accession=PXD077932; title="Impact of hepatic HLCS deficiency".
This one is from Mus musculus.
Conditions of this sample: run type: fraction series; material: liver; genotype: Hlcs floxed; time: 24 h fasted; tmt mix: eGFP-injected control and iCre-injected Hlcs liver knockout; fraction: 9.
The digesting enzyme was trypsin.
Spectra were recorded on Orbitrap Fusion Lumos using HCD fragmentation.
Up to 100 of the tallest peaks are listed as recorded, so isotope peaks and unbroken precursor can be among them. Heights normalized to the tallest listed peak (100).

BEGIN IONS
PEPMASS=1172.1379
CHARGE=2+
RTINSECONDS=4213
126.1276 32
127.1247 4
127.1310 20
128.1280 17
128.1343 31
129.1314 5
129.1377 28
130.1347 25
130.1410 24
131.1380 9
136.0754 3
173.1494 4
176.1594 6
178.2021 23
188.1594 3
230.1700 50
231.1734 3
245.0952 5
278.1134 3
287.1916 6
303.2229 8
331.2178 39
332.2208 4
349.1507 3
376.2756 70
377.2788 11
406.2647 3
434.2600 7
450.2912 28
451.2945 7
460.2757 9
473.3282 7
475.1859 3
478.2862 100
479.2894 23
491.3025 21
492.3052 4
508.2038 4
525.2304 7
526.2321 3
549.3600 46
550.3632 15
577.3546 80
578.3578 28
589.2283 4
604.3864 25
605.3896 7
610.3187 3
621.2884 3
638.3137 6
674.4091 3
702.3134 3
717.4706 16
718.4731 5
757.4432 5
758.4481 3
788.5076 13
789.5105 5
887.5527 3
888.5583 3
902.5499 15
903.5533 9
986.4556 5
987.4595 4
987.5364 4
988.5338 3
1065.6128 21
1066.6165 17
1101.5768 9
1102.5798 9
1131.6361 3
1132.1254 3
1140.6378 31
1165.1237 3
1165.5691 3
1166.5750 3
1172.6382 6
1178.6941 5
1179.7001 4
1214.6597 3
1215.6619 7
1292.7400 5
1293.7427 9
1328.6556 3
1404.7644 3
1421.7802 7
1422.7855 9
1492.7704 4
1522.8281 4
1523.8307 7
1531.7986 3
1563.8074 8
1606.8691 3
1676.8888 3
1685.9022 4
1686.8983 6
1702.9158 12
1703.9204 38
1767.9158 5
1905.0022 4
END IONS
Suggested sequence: [+229.1629]-TFVPM[+15.9949]TENIYNAIIDK[+229.1629]
Match confidence: 0.99
Mods: a TMT 6/10/11-plex tag on the N-terminus, oxidation on M5 and a TMT 6/10/11-plex tag on K16 | Calculated monoisotopic mass: 2342.2598 Da | Mass error: +0.6 ppm | Matched intensity: 80% | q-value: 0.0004 | Protein match: Long-chain fatty acid transport protein 2 (Slc27a2, O35488) | Residues: 601-616 | Taxon: Mus musculus
Matched peaks:
y1 +K[+229.1629]	376.2756
y2 +D	491.3025
y3 +I	604.3864
y4 +I	717.4706
y5 +A	788.5076
y6 +N	902.5499
y7 +Y	1065.6128
y8 +I	1178.6941
y9 +N	1292.7400
y10 +E	1421.7802
y11 +T	1522.8281
b1 +[+229.1629]-T	331.2178
b2 +F	478.2862
b3 +V	577.3546
b4 +P	674.4091
b8	1165.5691
y10-NH3	1404.7644
y13-CH4SO	1702.9158
b2-H2O	460.2757
b5-CH4SO	757.4432
b7-CH4SO	987.5364
b8-CH4SO	1101.5768
b9-CH4SO	1214.6597
a1	303.2229
a2	450.2912
a3	549.3600
internal PM[+15.9949]	245.0952
internal YN	278.1134
internal YNA	349.1507
internal PM[+15.9949]TE	475.1859
internal PM[+15.9949]TEN	589.2283
internal PM[+15.9949]TENI	702.3134
immonium Y	136.0754
tag ion	230.1700
reporter ion	126.1276
reporter ion	127.1247
reporter ion	127.1310
reporter ion	128.1280
reporter ion	128.1343
reporter ion	129.1314
reporter ion	129.1377
reporter ion	130.1347
reporter ion	130.1410
reporter ion	131.1380
tag ion M+1	231.1734
b1 M+1	332.2208
y1 M+1	377.2788
a2 M+1	451.2945
b2 M+1	479.2894
y2 M+1	492.3052
a3 M+1	550.3632
b3 M+1	578.3578
y3 M+1	605.3896
y4 M+1	718.4731
b5-CH4SO M+1	758.4481
y5 M+1	789.5105
y6 M+1	903.5533
b7-CH4SO M+1	988.5338
y7 M+1	1066.6165
b8-CH4SO M+1	1102.5798
b8 M+1	1166.5750
y8 M+1	1179.7001
y10 M+1	1422.7855
y11 M+1	1523.8307